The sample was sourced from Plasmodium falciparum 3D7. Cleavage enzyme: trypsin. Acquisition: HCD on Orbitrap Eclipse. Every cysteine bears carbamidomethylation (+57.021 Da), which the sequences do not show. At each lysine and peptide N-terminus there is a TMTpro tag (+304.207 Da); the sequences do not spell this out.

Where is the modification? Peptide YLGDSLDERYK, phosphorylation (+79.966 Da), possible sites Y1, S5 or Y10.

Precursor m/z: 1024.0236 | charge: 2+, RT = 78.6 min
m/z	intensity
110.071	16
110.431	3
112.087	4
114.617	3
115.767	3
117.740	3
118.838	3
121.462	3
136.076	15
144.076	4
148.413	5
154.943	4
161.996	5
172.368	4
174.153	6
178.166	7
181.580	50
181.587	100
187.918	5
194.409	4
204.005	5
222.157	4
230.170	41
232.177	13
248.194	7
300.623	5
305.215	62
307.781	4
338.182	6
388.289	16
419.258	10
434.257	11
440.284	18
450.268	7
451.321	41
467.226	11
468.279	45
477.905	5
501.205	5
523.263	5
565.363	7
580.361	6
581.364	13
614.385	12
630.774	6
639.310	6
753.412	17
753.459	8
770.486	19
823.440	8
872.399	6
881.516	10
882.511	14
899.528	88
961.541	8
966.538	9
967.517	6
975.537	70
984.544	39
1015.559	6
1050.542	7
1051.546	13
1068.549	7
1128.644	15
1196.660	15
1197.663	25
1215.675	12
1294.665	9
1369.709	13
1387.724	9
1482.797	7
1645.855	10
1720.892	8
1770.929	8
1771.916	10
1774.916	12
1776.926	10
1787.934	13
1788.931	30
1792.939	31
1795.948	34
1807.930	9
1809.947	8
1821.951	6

Modification at S5 explains b1 at 468.279, b2 at 581.364 and b4 at 753.412; modification at Y1 does not. When tested against y2 at 614.385, y3 at 770.486 and y4 at 899.528, the placement at S5 holds and the placement at Y10 does not. YLGDS(ph)LDERYK, modified at S5.

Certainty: high
Explained peaks: 112.087 [R-NH3 immonium], 136.076 [Y immonium], 305.215 [cleaved tag], 440.284 [a1], 451.321 [y1], 468.279 [b1], 581.364 [b2], 614.385 [y2], 639.310 [y7-NH3++], 753.412 [b4], 753.459 [y3-NH3], 770.486 [y3], 881.516 [y4-H2O], 882.511 [y4-NH3], 899.528 [y4], 1050.542 [b7-H3PO4], 1196.660 [y7-H3PO4]